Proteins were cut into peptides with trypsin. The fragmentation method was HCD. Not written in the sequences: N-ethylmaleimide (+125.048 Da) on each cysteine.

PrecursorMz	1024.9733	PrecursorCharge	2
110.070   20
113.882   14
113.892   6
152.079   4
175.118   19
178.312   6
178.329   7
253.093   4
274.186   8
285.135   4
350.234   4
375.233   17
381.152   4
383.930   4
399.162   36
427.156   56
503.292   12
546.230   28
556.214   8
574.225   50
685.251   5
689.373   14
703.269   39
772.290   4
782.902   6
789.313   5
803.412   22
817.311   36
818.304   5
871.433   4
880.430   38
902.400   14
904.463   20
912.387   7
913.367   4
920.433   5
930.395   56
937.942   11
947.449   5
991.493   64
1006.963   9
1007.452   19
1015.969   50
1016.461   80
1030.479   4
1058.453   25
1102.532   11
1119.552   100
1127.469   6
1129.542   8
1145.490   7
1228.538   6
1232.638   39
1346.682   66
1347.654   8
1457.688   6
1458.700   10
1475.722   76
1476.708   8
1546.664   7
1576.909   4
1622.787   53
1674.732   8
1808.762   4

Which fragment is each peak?
mz,ion
175.118,y1
274.186,y2
375.233,y3
503.292,y4
689.373,y5
803.412,y6
904.463,y7
991.493,y8
1119.552,y9
1232.638,y10
1346.682,y11
1475.722,y12
1622.787,y13
880.430,y14²⁺
937.942,y15²⁺
427.156,b4
574.225,b5
703.269,b6
817.311,b7
930.395,b8
1058.453,b9
1145.490,b10
1546.664,b13
1102.532,y9-NH3
1458.700,y12-NH3
871.433,y14-H2O²⁺
556.214,b5-H2O
685.251,b6-H2O
912.387,b8-H2O
913.367,b8-NH3
1127.469,b10-H2O
399.162,a4
546.230,a5
789.313,a7
902.400,a8
1015.969,p-H2O²⁺
1016.461,p-NH3²⁺
253.093,internal DH
285.135,internal HF
110.070,immonium H

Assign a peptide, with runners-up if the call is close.
SSDHFENIQSTNWQTVR (prob. 99%)

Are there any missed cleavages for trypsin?
Zero missed sites.